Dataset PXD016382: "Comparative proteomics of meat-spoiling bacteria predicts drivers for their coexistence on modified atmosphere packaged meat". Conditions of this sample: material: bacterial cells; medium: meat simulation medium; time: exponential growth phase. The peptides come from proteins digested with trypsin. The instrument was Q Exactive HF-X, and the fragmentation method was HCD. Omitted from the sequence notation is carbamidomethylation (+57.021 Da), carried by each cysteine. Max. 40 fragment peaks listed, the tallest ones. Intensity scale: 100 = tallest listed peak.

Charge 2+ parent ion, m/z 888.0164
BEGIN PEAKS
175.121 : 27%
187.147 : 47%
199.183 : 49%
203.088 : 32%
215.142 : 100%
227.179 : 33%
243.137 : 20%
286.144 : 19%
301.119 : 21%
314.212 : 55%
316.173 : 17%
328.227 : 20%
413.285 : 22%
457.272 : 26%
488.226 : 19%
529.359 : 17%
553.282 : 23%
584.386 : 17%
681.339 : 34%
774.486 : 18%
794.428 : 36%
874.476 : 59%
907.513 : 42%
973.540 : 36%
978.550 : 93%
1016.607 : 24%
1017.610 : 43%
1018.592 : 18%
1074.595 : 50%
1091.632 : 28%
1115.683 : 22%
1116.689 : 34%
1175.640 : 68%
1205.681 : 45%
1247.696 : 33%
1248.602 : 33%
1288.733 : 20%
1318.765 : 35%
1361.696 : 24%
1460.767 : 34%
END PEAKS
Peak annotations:
y_1	175.121
y_4	553.282
y_5	681.339
y_6	794.428
y_7	907.513
y_8	978.550
y_9	1091.632
y_10	1205.681
y_11	1318.765
b_2	215.142
b_3	328.227
b_4	457.272
a_2	187.147
internal LL-CO	199.183
internal LL	227.179
internal LE	243.137
Best hit: TLLELNIALLQSYQR
Confidence: near certain
Monoisotopic mass: 1773.9989 Da | Mass error: +10.9 ppm | Share of listed intensity explained: 47% | Bond coverage: 11 of 14 | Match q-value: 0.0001 | Order not fixed by the main ion series: T1-L2, S12-Q14